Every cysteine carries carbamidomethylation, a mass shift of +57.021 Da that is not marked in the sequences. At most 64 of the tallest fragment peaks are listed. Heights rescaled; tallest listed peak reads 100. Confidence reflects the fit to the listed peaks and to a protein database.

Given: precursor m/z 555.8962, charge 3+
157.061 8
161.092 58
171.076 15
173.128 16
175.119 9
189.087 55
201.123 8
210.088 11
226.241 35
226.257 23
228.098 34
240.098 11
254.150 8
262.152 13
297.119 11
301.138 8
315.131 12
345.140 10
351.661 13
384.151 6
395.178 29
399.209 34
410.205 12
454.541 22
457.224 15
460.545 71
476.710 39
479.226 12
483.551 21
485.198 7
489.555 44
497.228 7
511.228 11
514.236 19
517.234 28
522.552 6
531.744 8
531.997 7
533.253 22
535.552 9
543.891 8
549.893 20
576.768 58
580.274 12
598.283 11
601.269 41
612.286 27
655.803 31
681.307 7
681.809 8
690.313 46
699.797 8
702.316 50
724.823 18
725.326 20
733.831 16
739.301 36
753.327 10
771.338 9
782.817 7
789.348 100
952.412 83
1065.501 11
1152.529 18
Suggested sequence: TSS[+79.9663]SASLYSTSDHSR, 0.90 or TSSS[+79.9663]ASLYSTSDHSR, 0.10
Mass error: -0.7 ppm
Matched intensity: 63%
Identified fragments under the best match:
a2 161.092
b2-H2O 171.076
internal SL-CO 173.128
y1 175.119
b2 189.087
internal SL 201.123
y2 262.152
y5^2 301.138
b4-H3PO4 345.140
y6^2 351.661
y7^2 395.178
y3 399.209
y8^2 476.710
y4 514.236
y9^2 533.253
precursor-H2O^3 549.893
y10^2 576.768
y5 601.269
y11^2 612.286
y12^2 655.803
y13-H3PO4^2 690.313
y6 702.316
y14-H3PO4^2 733.831
y13^2 739.301
y7-H2O 771.338
y14^2 782.817
y7 789.348
y8 952.412
y9 1065.501
y10 1152.529

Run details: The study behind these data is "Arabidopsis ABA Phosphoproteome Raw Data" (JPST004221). The material is from Arabidopsis thaliana. Conditions of this sample: strain: Col-0; genotype: wild type; material: shoot; treatment: abscisic acid (ABA); dose: 50 µM; time: 90 min; extract: phosphopeptide enrichment (HAMMOC). The digestion used trypsin. Instrument = Q Exactive; fragmentation = HCD.